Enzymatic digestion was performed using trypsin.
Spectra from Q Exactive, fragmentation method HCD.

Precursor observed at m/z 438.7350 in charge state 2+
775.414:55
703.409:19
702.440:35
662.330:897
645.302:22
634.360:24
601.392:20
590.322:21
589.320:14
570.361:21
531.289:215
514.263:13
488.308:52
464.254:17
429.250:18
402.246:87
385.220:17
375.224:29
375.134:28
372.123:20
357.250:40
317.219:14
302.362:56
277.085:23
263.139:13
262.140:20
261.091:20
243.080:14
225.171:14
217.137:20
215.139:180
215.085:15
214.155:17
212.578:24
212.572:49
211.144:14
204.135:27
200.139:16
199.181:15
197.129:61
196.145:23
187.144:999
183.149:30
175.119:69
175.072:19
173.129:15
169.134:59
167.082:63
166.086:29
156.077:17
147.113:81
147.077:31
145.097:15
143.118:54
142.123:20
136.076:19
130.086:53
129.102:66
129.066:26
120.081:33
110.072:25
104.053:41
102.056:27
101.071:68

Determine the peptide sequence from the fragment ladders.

Since the precursor at m/z 438.7350 has charge 2+, its neutral mass is 875.455 Da.

y series read C-terminus first; origin at water plus a proton (19.018):
y1 175.119: +156.101 = R
y3 402.246: +227.127 = possibly A + R, or L/I + N, or Q + V
y4 531.289: +129.043 = E
y5 662.330: +131.041 = M
y6 775.414: +113.084 = L/I
From the end of the y ladder to the whole peptide (MH+): 101.05 = T

These singly charged ions give only part of the sequence: TLME[gap 227.127]R. L stands for leucine or isoleucine, which have the same mass.

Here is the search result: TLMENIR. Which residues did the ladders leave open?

NI accounts for the 227.127 gap (calc. 227.127).
The whole peptide comes to 875.453 Da, against 875.455 measured.

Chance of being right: 99%
Peak annotations: 175.119 -> y_1+, 402.246 -> y_3+, 531.289 -> y_4+, 662.330 -> y_5+, 775.414 -> y_6+, 215.139 -> b_2+, 385.220 -> y_3-NH3+, 514.263 -> y_4-NH3+, 645.302 -> y_5-NH3+, 197.129 -> b_2-H2O+, 187.144 -> a_2+, 243.080 -> int(ME-H2O), 261.091 -> int(ME), 375.134 -> int(MEN), 102.056 -> immonium E, 104.053 -> immonium M